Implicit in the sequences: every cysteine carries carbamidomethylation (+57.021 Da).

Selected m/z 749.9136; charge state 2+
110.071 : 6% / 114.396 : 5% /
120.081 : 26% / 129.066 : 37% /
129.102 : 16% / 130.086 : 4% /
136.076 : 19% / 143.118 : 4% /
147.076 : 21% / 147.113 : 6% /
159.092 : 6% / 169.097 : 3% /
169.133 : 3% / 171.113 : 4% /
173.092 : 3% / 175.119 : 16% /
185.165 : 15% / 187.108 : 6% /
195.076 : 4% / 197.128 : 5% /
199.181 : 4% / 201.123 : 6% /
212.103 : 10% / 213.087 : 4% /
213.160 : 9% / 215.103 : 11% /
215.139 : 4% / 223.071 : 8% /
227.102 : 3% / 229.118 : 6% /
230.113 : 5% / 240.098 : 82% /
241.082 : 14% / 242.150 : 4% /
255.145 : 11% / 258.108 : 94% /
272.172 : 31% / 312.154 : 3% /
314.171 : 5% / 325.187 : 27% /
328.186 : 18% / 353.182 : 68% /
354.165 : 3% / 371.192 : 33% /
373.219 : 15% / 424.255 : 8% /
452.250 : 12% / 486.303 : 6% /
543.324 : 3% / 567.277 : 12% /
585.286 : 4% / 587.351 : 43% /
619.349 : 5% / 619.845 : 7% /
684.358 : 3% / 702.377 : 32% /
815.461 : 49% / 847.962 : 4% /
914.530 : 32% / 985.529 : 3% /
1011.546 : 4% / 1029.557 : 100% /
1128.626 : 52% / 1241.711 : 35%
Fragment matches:
* 175.119 = y1+ +R
* 272.172 = y2+ +P
* 373.219 = y3+ +T
* 486.303 = y4+ +L
* 587.351 = y5+ +T
* 702.377 = y6+ +D
* 815.461 = y7+ +L
* 914.530 = y8+ +V
* 1029.557 = y9+ +D
* 1128.626 = y10+ +V
* 1241.711 = y11+ +L
* 258.108 = b2+ +EQ
* 371.192 = b3+ +L
* 585.286 = b5+ +VD
* 684.358 = b6+ +V
* 255.145 = y2-NH3+
* 1011.546 = y9-H2O+
* 240.098 = b2-H2O+
* 241.082 = b2-NH3+
* 353.182 = b3-H2O+
* 354.165 = b3-NH3+
* 452.250 = b4-H2O+
* 567.277 = b5-H2O+
* 230.113 = a2+
* 185.165 = int LV-CO
* 187.108 = int VD-CO
* 197.128 = int TL-H2O
* 201.123 = int LD-CO
* 213.160 = int LV
* 215.103 = int VD
* 215.139 = int TL
* 229.118 = int LD
* 242.150 = int QL
* 314.171 = int VDV
* 328.186 = int LVD
ID: EQLVDVLDTLTPR - high, 99%
PTMs: none
Mass error: +5.9 ppm
Bonds covered: 11 of 12
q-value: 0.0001
Neutral mass: 1497.813 Da
Order taken from the database: E1-Q2

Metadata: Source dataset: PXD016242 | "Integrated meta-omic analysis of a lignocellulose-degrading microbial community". Recorded for this sample: organism: SEM1b microbial consortium (Ruminiclostridium thermocellum, Coprothermobacter proteolyticus, Methanothermobacter thermautotrophicus and others); material: cells from culture; medium: spruce cellulose medium; time: 23 h. Cleaved with trypsin. Instrument: Q Exactive; fragmentation: HCD.